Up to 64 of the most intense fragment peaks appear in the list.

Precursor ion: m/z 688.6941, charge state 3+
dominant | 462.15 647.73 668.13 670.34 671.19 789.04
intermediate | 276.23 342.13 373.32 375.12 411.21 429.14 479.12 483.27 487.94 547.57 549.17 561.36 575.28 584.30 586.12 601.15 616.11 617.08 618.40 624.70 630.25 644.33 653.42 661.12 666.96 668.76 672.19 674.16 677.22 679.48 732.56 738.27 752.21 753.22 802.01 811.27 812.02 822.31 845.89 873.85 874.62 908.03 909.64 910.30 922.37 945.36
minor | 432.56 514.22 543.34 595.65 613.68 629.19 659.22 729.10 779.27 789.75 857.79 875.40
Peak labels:
- y4, 462.15
- y5, 561.36
- y6, 674.16
- y7++, 411.21
- y8, 922.37
- y10++, 584.30
- y12++, 668.13
- y13++, 732.56
- y14++, 789.04
- y16++, 873.85
- y17++, 909.64
- b6, 601.15
- b7, 729.10
- b14++, 752.21
- b15++, 802.01
- b18++, 945.36
- y5-H2O, 543.34
- y12-H2O++, 659.22
- y3 or b4, 375.12
- y15++ or b16++, 845.89
Possible sequences:
  DMAGLLKPAAC[Propionamide]TM[Oxidation]LVSSLR [99%]
Elemental formula: C87H154N24O27S3
Calculated mass: 2063.0577 Da
Error: +1.3 ppm
Backbone bonds with an ion: 12 of 18

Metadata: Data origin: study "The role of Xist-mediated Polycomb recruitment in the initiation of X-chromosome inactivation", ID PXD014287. The sample was prepared from Mus musculus. Conditions of this sample: strain: male embryonic stem cells, Xist-TetOP; material: differentiating embryonic stem cells; treatment: doxycycline (Xist induction); dose: 1.5 µg/ml; time: day 3 of differentiation; medium: LIF withdrawal differentiation medium (DMEM, 10% FBS); extract: Xist ChIRP pull-down, SDS-PAGE separated. Proteolysis: trypsin. The mass spectrometer used for acquisition was LTQ Orbitrap Velos. MS2 resolution: low (0.5 m/z tolerance).